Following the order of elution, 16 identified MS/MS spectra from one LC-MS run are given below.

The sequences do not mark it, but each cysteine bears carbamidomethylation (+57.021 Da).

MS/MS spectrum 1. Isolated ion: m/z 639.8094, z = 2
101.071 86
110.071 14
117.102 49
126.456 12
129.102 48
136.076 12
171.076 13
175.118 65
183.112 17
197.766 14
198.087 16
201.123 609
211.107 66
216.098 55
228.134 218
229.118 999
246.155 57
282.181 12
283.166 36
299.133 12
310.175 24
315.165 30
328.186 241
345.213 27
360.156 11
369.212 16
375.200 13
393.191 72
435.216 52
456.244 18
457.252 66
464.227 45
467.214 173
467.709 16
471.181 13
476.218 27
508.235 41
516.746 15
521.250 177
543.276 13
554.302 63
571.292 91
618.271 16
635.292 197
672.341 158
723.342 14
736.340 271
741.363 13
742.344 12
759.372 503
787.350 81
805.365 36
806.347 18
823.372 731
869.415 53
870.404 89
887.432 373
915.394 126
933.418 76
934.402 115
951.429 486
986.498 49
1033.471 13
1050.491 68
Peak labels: y1 = 175.12; y2 = 246.16; y3 = 393.19; y4 = 464.23; y5 = 521.25; y6 = 635.29; y7 = 736.34; y8 = 823.37; y9 = 951.43; y9^2 = 476.22; y10 = 1050.49; b2 = 229.12; b3 = 328.19; b4 = 456.24; b5 = 543.28; y5-CH4SO = 457.25; y6-CH4SO = 571.29; y6-NH3 = 618.27; y7-CH4SO = 672.34; y7-NH3^2 = 360.16; y8-CH4SO = 759.37; y8-H2O = 805.37; y8-NH3 = 806.35; y9-CH4SO = 887.43; y9-H2O = 933.42; y9-NH3 = 934.40; y9-H2O^2 = 467.21; y9-NH3^2 = 467.71; y10-CH4SO = 986.50; y10-H2O^2 = 516.75; b2-H2O = 211.11; b3-H2O = 310.18; a2 = 201.12; int. QS-H2O = 198.09; int. QS = 216.10; int. VQ = 228.13; int. VQS = 315.17; Q immonium = 101.07
Sequence: DLVQSTNGAM[Oxidation]AR
Est. probability: 0.99
Chemical formula: C50H87N17O20S; Share of listed intensity explained: 88%

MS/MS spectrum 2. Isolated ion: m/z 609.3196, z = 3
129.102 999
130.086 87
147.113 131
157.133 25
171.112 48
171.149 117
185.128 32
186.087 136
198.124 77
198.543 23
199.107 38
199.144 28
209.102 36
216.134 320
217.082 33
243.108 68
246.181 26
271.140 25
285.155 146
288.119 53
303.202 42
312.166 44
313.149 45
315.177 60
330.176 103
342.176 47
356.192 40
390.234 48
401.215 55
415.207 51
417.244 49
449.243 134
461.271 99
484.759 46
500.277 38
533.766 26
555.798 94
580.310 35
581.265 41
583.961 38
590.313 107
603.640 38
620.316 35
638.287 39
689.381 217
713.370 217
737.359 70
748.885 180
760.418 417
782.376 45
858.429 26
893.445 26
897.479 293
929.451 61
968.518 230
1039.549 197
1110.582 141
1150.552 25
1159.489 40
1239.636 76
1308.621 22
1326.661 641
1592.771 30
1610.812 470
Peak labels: y1 = 147.11; y2 = 246.18; y3 = 303.20; y4 = 390.23; y5 = 461.27; y6 = 590.31; y7 = 689.38; y8 = 760.42; y9 = 897.48; y9^2 = 449.24; y10 = 968.52; y10^2 = 484.76; y11 = 1039.55; y12 = 1110.58; y12^2 = 555.80; y13 = 1239.64; y13^2 = 620.32; y14 = 1326.66; y15^2 = 713.37; y16^2 = 748.89; y17 = 1610.81; y18^3 = 580.31; b2 = 216.13; b3 = 330.18; b4 = 401.22; b5 = 500.28; b9 = 858.43; b11^2 = 533.77; y1-H2O = 129.10; y1-NH3 = 130.09; b2-H2O = 198.12; b2-NH3 = 199.11; b3-H2O = 312.17; b3-NH3 = 313.15; b6-H2O^2 = 285.16; b17-NH3^2 = 782.38; prec-NH3^3 = 603.64; int. AV = 171.11; int. NA = 186.09; int. AH = 209.10; int. SE = 217.08; int. SEA = 288.12
Sequence: SKNAVSEAAAHAVEASGVK
Est. probability: 0.99
Chemical formula: C76H128N24O28; Share of listed intensity explained: 87%

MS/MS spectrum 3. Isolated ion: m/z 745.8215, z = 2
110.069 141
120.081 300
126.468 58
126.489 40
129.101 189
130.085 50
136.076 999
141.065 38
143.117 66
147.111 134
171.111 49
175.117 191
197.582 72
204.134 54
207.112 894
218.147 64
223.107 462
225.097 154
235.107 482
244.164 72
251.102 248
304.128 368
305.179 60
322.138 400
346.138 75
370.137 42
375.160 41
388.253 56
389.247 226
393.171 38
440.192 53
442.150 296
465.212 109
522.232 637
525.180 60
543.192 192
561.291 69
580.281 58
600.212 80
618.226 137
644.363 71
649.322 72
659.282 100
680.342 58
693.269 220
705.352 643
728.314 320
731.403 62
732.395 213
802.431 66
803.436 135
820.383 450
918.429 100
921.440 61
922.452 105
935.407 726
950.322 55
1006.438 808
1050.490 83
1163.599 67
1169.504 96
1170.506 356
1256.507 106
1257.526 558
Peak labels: y1 = 175.12; y3 = 389.25; y5 = 561.29; y7 = 705.35; y8 = 820.38; y9 = 935.41; y10 = 1006.44; y11 = 1169.50; b2 = 235.11; b3 = 322.14; b3-H2O = 304.13; a2 = 207.11; int. YS-CO = 223.11; int. YS = 251.10; Y immonium = 136.08
Sequence: AYSYADDGSGDTIR
Est. probability: 0.99
Chemical formula: C62H91N17O26; Share of listed intensity explained: 53%

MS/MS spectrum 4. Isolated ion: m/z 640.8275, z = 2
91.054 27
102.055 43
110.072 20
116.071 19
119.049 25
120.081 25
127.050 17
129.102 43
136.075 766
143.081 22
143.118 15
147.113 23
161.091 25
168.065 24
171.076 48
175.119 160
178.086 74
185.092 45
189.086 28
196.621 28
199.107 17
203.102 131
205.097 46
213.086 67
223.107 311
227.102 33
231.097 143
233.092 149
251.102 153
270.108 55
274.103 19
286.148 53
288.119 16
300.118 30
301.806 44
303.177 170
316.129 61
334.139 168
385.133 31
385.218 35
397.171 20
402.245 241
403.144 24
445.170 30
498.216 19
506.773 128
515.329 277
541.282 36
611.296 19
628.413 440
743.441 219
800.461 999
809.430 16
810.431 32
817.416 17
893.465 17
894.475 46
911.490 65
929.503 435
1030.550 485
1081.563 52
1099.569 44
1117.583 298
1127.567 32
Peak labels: y1 = 175.12; y2 = 303.18; y3 = 402.25; y4 = 515.33; y5 = 628.41; y6 = 743.44; y7 = 800.46; y8 = 929.50; y9 = 1030.55; y10 = 1117.58; b2 = 251.10; y2-NH3 = 286.15; y3-NH3 = 385.22; y8-H2O = 911.49; y9-H2O^2 = 506.77; y10-H2O = 1099.57; b2-H2O = 233.09; b3-H2O = 334.14; a2 = 223.11; int. ST-CO = 161.09; int. ST-H2O = 171.08; int. ST = 189.09; int. TE-CO = 203.10; int. TE-H2O = 213.09; int. TE = 231.10; int. TEG-H2O = 270.11; int. TEG = 288.12; int. TEGD = 403.14; E immonium = 102.06; Y immonium = 136.08
Sequence: YSTEGDLLVQR
Est. probability: 0.99
Chemical formula: C55H89N15O20; Share of listed intensity explained: 86%

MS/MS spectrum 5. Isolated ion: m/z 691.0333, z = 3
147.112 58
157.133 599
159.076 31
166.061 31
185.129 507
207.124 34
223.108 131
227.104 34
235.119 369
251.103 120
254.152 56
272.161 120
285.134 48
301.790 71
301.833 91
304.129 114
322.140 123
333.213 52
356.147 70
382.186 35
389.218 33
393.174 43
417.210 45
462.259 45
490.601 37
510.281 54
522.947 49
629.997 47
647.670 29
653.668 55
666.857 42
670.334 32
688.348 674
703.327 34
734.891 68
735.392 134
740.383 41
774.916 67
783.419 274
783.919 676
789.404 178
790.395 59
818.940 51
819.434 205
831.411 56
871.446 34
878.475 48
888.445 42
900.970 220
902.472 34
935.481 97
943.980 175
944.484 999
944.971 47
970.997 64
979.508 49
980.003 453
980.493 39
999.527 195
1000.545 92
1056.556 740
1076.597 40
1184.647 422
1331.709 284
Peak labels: y1 = 147.11; y3 = 333.21; y4 = 462.26; y6 = 688.35; y7 = 789.40; y8 = 902.47; y9 = 999.53; y10 = 1056.56; y11 = 1184.65; y12 = 1331.71; y13^2 = 734.89; y14^2 = 783.42; y15^2 = 818.94; y17^2 = 943.98; y18^2 = 979.51; b2 = 185.13; b3 = 272.16; b7 = 740.38; y6-H2O = 670.33; y14-NH3^2 = 774.92; y17-NH3^2 = 935.48; y18-NH3^2 = 971.00; b3-H2O = 254.15; b4-H2O = 417.21; a2 = 157.13; int. AS = 159.08; int. PH-CO = 207.12; int. SY-CO = 223.11; int. PE = 227.10; int. PH = 235.12; int. SY = 251.10; int. HF = 285.13; int. ASY-H2O = 304.13; int. ASY = 322.14; int. PEE = 356.15; int. PHF = 382.19; int. ASYA = 393.17; int. PHFK = 510.28
Sequence: LASYAPHFKGPITPEESVK
Est. probability: 0.99
Chemical formula: C96H147N23O28; Share of listed intensity explained: 63%

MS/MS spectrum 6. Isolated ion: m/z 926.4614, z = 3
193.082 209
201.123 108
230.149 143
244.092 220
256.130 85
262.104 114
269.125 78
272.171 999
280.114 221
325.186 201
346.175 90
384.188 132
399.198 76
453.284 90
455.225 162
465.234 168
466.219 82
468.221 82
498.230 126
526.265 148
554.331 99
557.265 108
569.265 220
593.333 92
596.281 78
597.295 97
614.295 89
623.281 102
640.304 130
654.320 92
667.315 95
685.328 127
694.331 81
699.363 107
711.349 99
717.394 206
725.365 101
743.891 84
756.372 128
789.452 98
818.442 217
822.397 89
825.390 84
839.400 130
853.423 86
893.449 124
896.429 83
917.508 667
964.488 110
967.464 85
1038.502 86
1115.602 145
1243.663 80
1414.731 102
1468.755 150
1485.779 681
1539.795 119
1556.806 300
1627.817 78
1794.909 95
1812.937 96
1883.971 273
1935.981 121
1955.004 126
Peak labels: y2 = 193.08; y3 = 280.11; y5 = 466.22; b2 = 201.12; b4 = 465.23; b5 = 593.33; b7 = 789.45; b8 = 917.51; b10 = 1115.60; b12 = 1243.66; b14 = 1414.73; b15 = 1485.78; b16 = 1556.81; b17 = 1627.82; b20 = 1812.94; b21 = 1883.97; b22 = 1955.00; y3-H2O = 262.10; b3-H2O = 346.18; b14-NH3^2 = 699.36; b15-NH3 = 1468.76; b16-NH3 = 1539.80; b20-H2O = 1794.91; int. TK = 230.15; int. PTG = 256.13; int. PVQ = 325.19; int. QPTG = 384.19; int. KPVQ = 453.28; int. PTGAGN = 498.23
Sequence: VTYTKPVQPTGAGNAAAGAGAAASGAASVSSS
Est. probability: 0.99
Chemical formula: C116H189N35O44; Share of listed intensity explained: 50%

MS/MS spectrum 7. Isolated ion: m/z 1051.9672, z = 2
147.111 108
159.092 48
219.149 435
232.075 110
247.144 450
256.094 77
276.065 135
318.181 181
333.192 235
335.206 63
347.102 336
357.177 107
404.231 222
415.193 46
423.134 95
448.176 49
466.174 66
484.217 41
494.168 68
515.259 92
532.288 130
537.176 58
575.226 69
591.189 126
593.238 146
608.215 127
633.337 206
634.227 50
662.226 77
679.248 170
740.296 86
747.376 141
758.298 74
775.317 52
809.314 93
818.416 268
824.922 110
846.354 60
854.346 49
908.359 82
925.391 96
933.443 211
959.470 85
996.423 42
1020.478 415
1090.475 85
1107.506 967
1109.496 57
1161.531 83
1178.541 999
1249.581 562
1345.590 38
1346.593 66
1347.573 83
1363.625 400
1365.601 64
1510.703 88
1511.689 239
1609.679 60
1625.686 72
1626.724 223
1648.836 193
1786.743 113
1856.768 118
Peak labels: y1 = 147.11; y2 = 333.19; y3 = 404.23; y4 = 532.29; y5 = 633.34; y6 = 747.38; y7 = 818.42; y8 = 933.44; y9 = 1020.48; y10 = 1107.51; y11 = 1178.54; y12 = 1249.58; y13 = 1363.63; y14 = 1510.70; y17 = 1856.77; b2 = 247.14; b3 = 318.18; b5 = 593.24; b7 = 854.35; b8 = 925.39; b9 = 996.42; y4-NH3 = 515.26; y10-NH3 = 1090.48; y11-NH3 = 1161.53; y13-NH3 = 1346.59; b5-H2O = 575.23; b8-NH3 = 908.36; a2 = 219.15; int. AC = 232.08; int. CD = 276.07; int. ACD = 347.10; int. ANTQ = 415.19; int. CDF = 423.13; int. ACDF = 494.17; int. CDFN = 537.18; W immonium = 159.09
Sequence: FVACDFNAASSDANTQAWK
Est. probability: 0.99
Chemical formula: C91H131N25O31S; Share of listed intensity explained: 75%

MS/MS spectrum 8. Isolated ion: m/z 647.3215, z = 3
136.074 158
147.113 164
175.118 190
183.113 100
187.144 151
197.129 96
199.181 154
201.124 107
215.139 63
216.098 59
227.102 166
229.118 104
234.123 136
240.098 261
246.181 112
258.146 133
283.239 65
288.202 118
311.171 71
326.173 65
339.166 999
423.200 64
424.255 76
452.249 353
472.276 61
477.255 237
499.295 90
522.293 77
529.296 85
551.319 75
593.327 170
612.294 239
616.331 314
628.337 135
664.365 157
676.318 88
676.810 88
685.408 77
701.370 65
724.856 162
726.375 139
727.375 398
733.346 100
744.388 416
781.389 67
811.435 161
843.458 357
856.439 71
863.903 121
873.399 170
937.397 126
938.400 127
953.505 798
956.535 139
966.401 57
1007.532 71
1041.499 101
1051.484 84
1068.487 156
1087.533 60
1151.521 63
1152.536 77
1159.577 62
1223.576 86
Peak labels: y1 = 175.12; y5 = 676.32; y8 = 937.40; y10 = 1151.52; b2 = 215.14; y8-CH4SO = 873.40; y10-CH4SO = 1087.53; b2-H2O = 197.13; b3-H2O = 311.17; a2 = 187.14; y8 isotope = 938.40
Sequence: LTNFLEATLGGM[Oxidation]KEEDR
Est. probability: 0.90
Chemical formula: C82H134N22O30S; Share of listed intensity explained: 12%

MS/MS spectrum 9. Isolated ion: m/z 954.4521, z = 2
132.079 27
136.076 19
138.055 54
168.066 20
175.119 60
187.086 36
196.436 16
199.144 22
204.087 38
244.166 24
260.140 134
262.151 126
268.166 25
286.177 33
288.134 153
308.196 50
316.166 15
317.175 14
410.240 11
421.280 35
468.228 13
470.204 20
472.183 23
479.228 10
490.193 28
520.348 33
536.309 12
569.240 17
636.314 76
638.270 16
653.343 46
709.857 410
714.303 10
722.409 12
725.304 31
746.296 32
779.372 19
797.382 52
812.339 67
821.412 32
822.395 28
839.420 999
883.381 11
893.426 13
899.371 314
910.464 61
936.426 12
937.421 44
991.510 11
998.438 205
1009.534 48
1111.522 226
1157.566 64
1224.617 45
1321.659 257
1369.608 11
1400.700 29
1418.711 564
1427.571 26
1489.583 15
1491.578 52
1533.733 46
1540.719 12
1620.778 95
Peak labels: y1 = 175.12; y2 = 262.15; y6 = 638.27; y7 = 725.30; y8 = 812.34; y9 = 899.37; y10 = 998.44; y11 = 1111.52; y13 = 1321.66; y14 = 1418.71; y14^2 = 709.86; y15 = 1533.73; y16 = 1620.78; b2 = 288.13; b4 = 490.19; b7 = 797.38; b8 = 910.46; b9 = 1009.53; y14-H2O = 1400.70; b4-H2O = 472.18; b5-H2O = 569.24; b7-H2O = 779.37; a2 = 260.14; int. PPI = 308.20; int. PPIL = 421.28; int. PPILV = 520.35
Sequence: TWSDPPILVSSSSSSDSR
Est. probability: 0.99
Chemical formula: C80H126N22O32; Share of listed intensity explained: 61%

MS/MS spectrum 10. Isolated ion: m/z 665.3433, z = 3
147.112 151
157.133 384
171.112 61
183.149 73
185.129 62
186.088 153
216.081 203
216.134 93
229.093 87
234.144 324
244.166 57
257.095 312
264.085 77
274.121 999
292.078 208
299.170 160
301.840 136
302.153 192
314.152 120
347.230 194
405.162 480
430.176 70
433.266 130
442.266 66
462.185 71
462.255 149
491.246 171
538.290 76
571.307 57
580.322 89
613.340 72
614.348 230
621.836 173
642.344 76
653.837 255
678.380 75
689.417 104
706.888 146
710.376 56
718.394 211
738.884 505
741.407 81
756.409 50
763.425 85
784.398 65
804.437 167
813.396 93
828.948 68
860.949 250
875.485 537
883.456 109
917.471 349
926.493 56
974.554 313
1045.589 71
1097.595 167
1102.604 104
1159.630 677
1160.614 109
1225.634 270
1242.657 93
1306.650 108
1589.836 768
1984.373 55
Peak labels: y1 = 147.11; y2 = 234.14; y3 = 347.23; y4 = 462.26; y6 = 689.42; y7 = 804.44; y8 = 875.49; y9 = 974.55; y10 = 1045.59; y11 = 1102.60; y12 = 1159.63; y12^2 = 580.32; y13 = 1306.65; y13^2 = 653.84; y14^2 = 710.38; y15^2 = 738.88; y16 = 1589.84; y17^2 = 860.95; b2 = 274.12; b3 = 405.16; y2-H2O = 216.13; y12-H2O^2 = 571.31; y13-CH4SO = 1242.66; y13-CH4SO^2 = 621.84; y14-CH4SO^2 = 678.38; y15-CH4SO^2 = 706.89; y17-CH4SO^2 = 828.95; int. LG = 171.11; int. GGA = 186.09; int. CM-CO = 264.09; int. CM = 292.08; int. GAVA = 299.17; int. MLG = 302.15; int. CMLG = 462.19
Sequence: ICMLGLM[Oxidation]GGAVADKVDISK
Est. probability: 0.99
Chemical formula: C84H148N22O27S3; Share of listed intensity explained: 66%

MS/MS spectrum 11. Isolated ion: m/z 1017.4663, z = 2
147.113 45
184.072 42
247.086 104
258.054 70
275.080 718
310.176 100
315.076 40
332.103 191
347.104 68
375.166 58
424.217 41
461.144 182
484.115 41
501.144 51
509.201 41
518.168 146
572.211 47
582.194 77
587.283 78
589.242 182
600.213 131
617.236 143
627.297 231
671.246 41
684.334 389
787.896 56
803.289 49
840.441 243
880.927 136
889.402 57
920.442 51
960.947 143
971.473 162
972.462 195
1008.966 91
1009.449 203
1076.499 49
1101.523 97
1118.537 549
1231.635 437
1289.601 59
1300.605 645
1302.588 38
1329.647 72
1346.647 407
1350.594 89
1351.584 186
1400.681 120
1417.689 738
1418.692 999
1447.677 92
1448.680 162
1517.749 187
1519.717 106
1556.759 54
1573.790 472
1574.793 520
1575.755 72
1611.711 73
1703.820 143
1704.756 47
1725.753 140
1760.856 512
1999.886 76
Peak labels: y1 = 147.11; y2 = 310.18; y3 = 424.22; y4 = 587.28; y5 = 684.33; y6 = 840.44; y7 = 971.47; y8 = 1118.54; y9 = 1231.64; y10 = 1346.65; y11 = 1417.69; y13 = 1573.79; b2 = 275.08; b3 = 332.10; b4 = 461.14; b5 = 518.17; b6 = 617.24; b8 = 803.29; b12 = 1350.59; y8-NH3 = 1101.52; y10-NH3 = 1329.65; y11-NH3 = 1400.68; y13-NH3 = 1556.76; b2-NH3 = 258.05; b3-NH3 = 315.08; b5-NH3 = 501.14; b6-NH3 = 600.21; b7-NH3 = 671.25; a2 = 247.09; a6 = 589.24; int. CGE = 347.10; int. PYN = 375.17; y11 isotope = 1418.69; y13 isotope = 1574.79
Sequence: NCGEGVADIFMRPYNYK
Est. probability: 0.99
Chemical formula: C89H132N24O27S2; Share of listed intensity explained: 66%

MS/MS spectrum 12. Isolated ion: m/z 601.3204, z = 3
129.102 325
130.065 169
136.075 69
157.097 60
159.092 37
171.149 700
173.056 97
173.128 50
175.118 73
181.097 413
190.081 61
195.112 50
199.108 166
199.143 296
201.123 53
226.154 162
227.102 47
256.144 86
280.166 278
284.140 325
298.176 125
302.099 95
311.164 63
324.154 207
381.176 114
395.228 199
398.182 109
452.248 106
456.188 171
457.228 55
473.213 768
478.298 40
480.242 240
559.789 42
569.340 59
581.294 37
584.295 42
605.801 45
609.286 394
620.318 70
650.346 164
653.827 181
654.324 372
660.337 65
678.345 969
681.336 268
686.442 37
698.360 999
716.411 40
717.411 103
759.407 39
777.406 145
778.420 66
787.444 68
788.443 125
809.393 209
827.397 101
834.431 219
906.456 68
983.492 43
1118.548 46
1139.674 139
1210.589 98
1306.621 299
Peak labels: y2 = 190.08; y4 = 473.21; y6 = 698.36; y7 = 827.40; y9 = 983.49; y12^2 = 653.83; b2 = 199.14; y2-NH3 = 173.06; y4-NH3 = 456.19; y6-NH3 = 681.34; y7-H2O = 809.39; b5-H2O = 478.30; a2 = 171.15; int. VPT-H2O = 280.17; int. VPT = 298.18; int. PPE = 324.15; int. PPEG = 381.18; int. PTVP = 395.23; int. PWN = 398.18; int. EPKP = 452.25; int. PPEGV = 480.24; int. PPEGVE = 609.29; W immonium = 159.09
Sequence: VVPTVPPEGVEPKPWNG
Est. probability: 0.90
Chemical formula: C84H128N20O24; Share of listed intensity explained: 51%
Probably co-isolated: DGEIAFPPVTR [z=2] - y1 = 175.12; b3 = 302.10; y5 = 569.34; y6 = 716.41; y7 = 787.44

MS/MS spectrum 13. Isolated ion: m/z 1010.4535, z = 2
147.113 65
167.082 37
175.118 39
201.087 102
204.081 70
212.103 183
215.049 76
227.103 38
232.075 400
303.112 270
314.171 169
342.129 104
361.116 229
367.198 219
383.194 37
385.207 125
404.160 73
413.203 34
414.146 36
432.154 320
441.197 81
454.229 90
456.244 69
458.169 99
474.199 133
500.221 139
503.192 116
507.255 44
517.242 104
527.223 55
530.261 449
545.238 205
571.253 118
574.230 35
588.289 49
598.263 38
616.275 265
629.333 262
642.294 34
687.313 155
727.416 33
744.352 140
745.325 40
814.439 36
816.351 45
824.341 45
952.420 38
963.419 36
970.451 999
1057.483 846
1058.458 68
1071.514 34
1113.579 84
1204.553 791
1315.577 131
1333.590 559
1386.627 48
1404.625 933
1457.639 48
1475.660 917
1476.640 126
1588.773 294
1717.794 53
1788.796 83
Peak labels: y1 = 147.11; y3 = 367.20; y4 = 530.26; y5 = 629.33; y6 = 744.35; y8 = 970.45; y9 = 1057.48; y10 = 1204.55; y11 = 1333.59; y12 = 1404.63; y13 = 1475.66; y15 = 1717.79; b2 = 232.08; b3 = 303.11; b4 = 432.15; b5 = 545.24; b6 = 616.28; b7 = 687.31; b8 = 816.35; b9 = 963.42; y11-H2O = 1315.58; y12-H2O = 1386.63; b4-H2O = 414.15; b5-H2O = 527.22; b6-H2O = 598.26; a2 = 204.08; a4 = 404.16; a5 = 517.24; int. AE = 201.09; int. PE = 227.10; int. AEL = 314.17; int. PED = 342.13; int. CAE = 361.12; int. AELA = 385.21; int. PEDV = 441.20; int. CAEL = 474.20
Sequence: ACAELAAEFSPEDVYGYK
Est. probability: 0.99
Chemical formula: C90H130N20O31S; Share of listed intensity explained: 82%

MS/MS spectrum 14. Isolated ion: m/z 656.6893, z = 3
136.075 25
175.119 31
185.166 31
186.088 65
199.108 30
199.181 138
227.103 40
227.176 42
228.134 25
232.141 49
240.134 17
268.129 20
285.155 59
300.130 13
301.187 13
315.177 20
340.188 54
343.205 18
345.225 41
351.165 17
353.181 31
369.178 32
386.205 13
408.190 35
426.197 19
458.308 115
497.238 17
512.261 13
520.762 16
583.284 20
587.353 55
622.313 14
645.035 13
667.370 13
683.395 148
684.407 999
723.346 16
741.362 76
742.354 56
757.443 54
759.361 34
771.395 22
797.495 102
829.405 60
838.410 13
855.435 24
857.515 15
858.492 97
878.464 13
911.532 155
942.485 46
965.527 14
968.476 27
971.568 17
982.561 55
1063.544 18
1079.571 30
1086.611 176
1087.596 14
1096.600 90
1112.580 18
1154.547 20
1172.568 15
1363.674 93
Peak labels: y1 = 175.12; y2 = 232.14; y3 = 345.23; y4 = 458.31; y5 = 587.35; y6 = 684.41; y7 = 797.50; y8 = 911.53; y9 = 982.56; y10 = 1096.60; b2 = 186.09; b3 = 285.16; b4 = 386.21; b9 = 759.36; y6-NH3 = 667.37; y10-NH3 = 1079.57; b3-NH3 = 268.13; b4-NH3 = 369.18; b5-NH3 = 426.20; b6-NH3 = 497.24; b7-H2O = 583.28; b9-H2O = 741.36; b11-H2O = 968.48; b13-NH3 = 1154.55; int. PE-CO = 199.11; int. LL-CO = 199.18; int. PE = 227.10; int. LL = 227.18; int. LN = 228.13; int. NAN = 300.13; int. LPE = 340.19
Sequence: QGVTGASGTLNANLPELLGR
Est. probability: 0.99
Chemical formula: C83H142N26O29; Share of listed intensity explained: 68%

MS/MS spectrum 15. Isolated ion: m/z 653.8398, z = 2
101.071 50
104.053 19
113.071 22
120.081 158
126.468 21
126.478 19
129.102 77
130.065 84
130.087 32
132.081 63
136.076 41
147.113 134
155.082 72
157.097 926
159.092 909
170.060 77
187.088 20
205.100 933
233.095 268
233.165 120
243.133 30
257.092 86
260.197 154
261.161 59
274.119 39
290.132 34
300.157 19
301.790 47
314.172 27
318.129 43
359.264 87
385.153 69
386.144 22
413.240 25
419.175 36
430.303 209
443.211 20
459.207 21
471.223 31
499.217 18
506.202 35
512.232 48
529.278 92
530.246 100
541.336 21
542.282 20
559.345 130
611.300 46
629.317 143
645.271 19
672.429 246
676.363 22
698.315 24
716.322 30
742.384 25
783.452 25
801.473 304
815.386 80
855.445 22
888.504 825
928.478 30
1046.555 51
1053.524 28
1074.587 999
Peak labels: y1 = 147.11; y2 = 260.20; y3 = 359.26; y4 = 430.30; y5 = 559.35; y6 = 672.43; y7 = 801.47; y8 = 888.50; y9 = 1074.59; b2 = 233.10; b3 = 419.18; b4 = 506.20; y1-H2O = 129.10; y1-NH3 = 130.09; y5-H2O = 541.34; y9-NH3^2 = 529.28; a2 = 205.10; int. EL = 243.13; int. WS = 274.12; int. MW-CO = 290.13; int. EAV = 300.16; int. LEA = 314.17; int. MW = 318.13; int. LEAV = 413.24; int. ELEA = 443.21; int. SELE = 459.21; M immonium = 104.05; W immonium = 159.09
Sequence: TMWSELEAVLK
Est. probability: 0.99
Chemical formula: C59H95N13O18S; Share of listed intensity explained: 68%

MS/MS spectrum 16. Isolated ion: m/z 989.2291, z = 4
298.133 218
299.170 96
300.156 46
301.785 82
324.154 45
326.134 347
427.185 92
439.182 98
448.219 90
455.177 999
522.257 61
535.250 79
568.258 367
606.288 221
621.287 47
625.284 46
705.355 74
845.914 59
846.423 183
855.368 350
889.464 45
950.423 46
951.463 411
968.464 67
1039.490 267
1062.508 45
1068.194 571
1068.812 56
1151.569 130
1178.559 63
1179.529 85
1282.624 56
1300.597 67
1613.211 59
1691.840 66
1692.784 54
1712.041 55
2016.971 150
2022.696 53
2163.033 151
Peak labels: y3 = 448.22; y4 = 535.25; y5 = 606.29; y6 = 705.36; y8 = 889.46; y10 = 1151.57; y15^2 = 845.91; y17^2 = 951.46; y19 = 2163.03; b3 = 326.13; b4 = 455.18; b5 = 568.26; b6 = 625.28; int. LGQ = 299.17; int. ELG = 300.16; int. PPE = 324.15; int. PPED = 439.18
Sequence: [Gln->pyro-Glu]-QDVELGQPPEDSITDLAFNPNPADQKDFLAVASWDK
Est. probability: 0.90
Chemical formula: C176H261N43O61; Share of listed intensity explained: 54%

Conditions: The sample originates from Sordaria macrospora. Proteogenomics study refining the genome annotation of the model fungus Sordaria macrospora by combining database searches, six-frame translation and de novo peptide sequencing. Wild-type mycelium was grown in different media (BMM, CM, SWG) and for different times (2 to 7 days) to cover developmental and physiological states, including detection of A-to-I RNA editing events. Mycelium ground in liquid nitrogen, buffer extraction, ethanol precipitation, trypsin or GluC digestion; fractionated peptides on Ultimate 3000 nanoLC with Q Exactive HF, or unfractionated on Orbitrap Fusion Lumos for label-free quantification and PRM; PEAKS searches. Sample conditions: strain: R19027 (wild type); genotype: wild type; genome: PRJNA391581; material: mycelium; time: 7 days; medium: BMM liquid medium; method: trypsin digestion, pH 8. Digestion of the proteins employed trypsin.